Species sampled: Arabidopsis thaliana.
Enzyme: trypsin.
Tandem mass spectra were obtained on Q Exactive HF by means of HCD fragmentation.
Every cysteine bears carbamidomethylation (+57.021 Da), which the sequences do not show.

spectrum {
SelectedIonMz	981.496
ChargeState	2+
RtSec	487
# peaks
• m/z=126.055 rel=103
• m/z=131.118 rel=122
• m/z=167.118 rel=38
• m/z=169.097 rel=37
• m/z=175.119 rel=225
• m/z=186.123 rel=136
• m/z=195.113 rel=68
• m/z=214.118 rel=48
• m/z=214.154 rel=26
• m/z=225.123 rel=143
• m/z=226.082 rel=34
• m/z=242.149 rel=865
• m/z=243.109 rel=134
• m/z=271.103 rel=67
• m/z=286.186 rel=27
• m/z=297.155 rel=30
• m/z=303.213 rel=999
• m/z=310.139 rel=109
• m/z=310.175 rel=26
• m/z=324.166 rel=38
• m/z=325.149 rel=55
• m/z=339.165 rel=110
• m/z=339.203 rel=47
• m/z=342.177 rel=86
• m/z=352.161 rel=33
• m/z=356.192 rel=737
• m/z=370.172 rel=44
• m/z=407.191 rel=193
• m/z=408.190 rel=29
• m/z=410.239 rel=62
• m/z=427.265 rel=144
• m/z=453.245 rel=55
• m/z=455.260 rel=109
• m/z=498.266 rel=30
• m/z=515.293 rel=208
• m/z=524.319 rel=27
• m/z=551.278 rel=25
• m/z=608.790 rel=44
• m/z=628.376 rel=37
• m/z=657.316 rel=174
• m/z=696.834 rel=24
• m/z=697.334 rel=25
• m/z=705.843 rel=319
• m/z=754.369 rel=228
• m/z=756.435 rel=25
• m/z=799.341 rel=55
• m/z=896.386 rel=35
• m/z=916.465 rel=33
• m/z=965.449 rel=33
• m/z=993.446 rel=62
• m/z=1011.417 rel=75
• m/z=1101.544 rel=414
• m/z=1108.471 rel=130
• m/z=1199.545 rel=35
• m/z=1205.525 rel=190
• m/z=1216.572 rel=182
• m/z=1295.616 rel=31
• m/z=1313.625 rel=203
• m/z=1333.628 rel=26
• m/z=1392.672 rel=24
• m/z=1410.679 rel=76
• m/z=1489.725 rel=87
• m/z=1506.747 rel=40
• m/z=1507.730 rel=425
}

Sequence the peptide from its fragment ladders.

With a charge of 2+, the precursor at m/z 981.496 amounts to 1960.977 Da as a neutral molecule.

y ladder as read from the C-terminus, with water plus a proton (19.018) as the base:
y1 175.119: +156.101 = R
y2 303.213: +128.094 = K
y4 515.293: +212.080 = a gap, perhaps D + P
y5 628.376: +113.083 = L/I
y6 756.435: +128.059 = Q
y7 916.465: +160.030 = C(+57.02)
y9 1101.544: +185.079 = a gap, perhaps A + N, or G + Q
y10 1216.572: +115.028 = a gap consistent with D
y11 1313.625: +97.053 = P
y12 1410.679: +97.054 = P
y13 1507.730: +97.051 = P
The last y ion falls 454.25 short of MH+, which corresponds to a stretch that the mass alone does not identify

b series, read from the N-terminus, starting from a proton (1.007):
b2 242.149: +241.142 = a gap, perhaps L/I + Q
b3 356.192: +114.043 = N
b4 455.260: +99.068 = V

The steps fix [241.142]NVPPP[115.028][185.079]CQL[212.080]KR, where a mass stands for residues that they leave open. I and L are not distinguished.

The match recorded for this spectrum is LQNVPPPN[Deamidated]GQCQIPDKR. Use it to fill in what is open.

The gap of 241.142 is LQ, calculated 241.143.
The gap of 115.028 is N[Deamidated], calculated 115.027.
The gap of 185.079 is GQ, calculated 185.080.
The gap of 212.080 is PD, calculated 212.080.
The whole peptide comes to 1960.979 Da, against 1960.977 measured.

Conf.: high, 99%
Ions assigned: {"167.118": "internal PP-CO", "175.119": "y1", "186.123": "internal NV-CO", "195.113": "internal PP", "214.118": "internal NV", "214.154": "a2", "225.123": "b2-NH3", "242.149": "b2", "243.109": "internal QN", "286.186": "y2-NH3", "303.213": "y2", "310.139": "internal PPN[Deamidated]", "339.165": "b3-NH3", "339.203": "internal QIP", "342.177": "internal QNV", "356.192": "b3", "407.191": "internal PPPN[Deamidated]", "427.265": "a4", "455.260": "b4", "498.266": "y4-NH3", "515.293": "y4", "551.278": "y9++", "608.790": "y10++", "628.376": "y5", "657.316": "y11++", "696.834": "y12-H2O++", "697.334": "y12-NH3++", "705.843": "y12++", "754.369": "y13++", "756.435": "y6", "916.465": "y7", "1101.544": "y9", "1199.545": "y10-NH3", "1216.572": "y10", "1295.616": "y11-H2O", "1313.625": "y11", "1392.672": "y12-H2O", "1410.679": "y12", "1489.725": "y13-H2O", "1507.730": "y13"}